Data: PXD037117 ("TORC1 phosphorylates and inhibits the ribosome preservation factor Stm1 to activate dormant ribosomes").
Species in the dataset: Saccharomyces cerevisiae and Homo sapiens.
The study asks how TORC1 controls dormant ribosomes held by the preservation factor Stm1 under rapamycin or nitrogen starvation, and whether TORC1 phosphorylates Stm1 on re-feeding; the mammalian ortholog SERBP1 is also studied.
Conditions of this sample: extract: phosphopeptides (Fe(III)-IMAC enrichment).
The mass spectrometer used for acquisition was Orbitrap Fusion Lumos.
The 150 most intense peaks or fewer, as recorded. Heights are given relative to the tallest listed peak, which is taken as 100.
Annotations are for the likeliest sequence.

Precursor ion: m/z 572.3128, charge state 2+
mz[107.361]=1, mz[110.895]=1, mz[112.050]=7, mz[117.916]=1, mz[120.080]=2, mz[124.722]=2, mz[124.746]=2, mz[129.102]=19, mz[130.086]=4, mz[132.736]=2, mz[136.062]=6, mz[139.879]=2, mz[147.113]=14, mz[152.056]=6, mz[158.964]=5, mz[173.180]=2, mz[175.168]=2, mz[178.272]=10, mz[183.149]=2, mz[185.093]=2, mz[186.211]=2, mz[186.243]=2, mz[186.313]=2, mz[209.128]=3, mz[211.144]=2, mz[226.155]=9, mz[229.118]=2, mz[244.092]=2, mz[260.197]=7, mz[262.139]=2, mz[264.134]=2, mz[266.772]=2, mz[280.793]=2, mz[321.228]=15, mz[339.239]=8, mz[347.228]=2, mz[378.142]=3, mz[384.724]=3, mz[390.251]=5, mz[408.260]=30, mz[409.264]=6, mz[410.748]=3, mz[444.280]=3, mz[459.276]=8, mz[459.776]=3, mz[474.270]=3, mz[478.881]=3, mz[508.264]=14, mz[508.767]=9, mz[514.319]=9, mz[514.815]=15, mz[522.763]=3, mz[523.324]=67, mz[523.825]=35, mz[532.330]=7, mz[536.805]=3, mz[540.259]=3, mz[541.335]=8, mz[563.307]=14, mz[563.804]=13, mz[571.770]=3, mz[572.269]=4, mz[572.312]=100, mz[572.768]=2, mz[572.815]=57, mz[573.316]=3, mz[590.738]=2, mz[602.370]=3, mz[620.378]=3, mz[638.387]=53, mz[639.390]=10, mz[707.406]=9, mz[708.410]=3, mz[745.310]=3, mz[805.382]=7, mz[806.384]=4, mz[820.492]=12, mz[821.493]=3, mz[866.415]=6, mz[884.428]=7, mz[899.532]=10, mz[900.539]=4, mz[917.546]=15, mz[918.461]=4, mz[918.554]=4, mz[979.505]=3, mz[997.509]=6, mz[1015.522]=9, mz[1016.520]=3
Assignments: -
Sequences that fit: unidentified
Observed mass: 1142.611 Da